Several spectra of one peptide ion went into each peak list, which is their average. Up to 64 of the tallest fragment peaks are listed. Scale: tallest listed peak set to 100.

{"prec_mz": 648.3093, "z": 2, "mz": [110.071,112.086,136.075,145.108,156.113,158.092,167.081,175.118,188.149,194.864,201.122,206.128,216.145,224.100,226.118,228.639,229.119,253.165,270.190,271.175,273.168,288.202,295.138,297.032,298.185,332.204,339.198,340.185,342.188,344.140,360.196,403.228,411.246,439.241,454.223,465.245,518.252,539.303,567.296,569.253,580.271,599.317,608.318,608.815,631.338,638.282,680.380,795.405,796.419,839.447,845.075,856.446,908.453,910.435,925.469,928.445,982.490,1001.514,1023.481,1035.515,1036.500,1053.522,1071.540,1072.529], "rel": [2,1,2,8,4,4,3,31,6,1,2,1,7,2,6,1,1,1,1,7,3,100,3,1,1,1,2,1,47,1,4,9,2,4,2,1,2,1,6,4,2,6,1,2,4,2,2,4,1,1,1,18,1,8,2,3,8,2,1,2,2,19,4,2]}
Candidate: (itraq4)-AGS(ph)PQLDDIR - almost certain, 99%
Modifications: an iTRAQ 4-plex tag on the N-terminus and phosphorylation on S3
Calculated mass: 1294.6040 Da
Bond coverage: 8 of 9
From protein: Translation initiation factor eIF2B subunit epsilon (Eif2b5, Q8CHW4)
Protein positions: 538-547
Species: Mus musculus
Stretches of unproven order: P4-Q5
Annotated peaks:
y1 175.12
y2 288.20
y3 403.23
y4 518.25
y5 631.34
y7 856.45
b1 216.15
b2 273.17
y1-NH3 158.09
y2-H2O 270.19
y2-NH3 271.18
y8-H3PO4 925.47
y9-H3PO4 982.49
b3-H3PO4 342.19
b4-H3PO4 439.24
b5-H3PO4 567.30
b6-H3PO4 680.38
b7-H3PO4 795.41
b8-H3PO4 910.44
a1 188.15
prec-H3PO4^2 599.32
LD-CO internal 201.12
PQ internal 226.12
LD internal 229.12
PQL internal 339.20
LDD internal 344.14
PQLD internal 454.22
PQLDD internal 569.25
immonium R-NH3 112.09
cleaved tag 145.11
b7-H3PO4+i 796.42

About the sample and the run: The biological material was derived from Mus musculus. Fragmentation technique: HCD.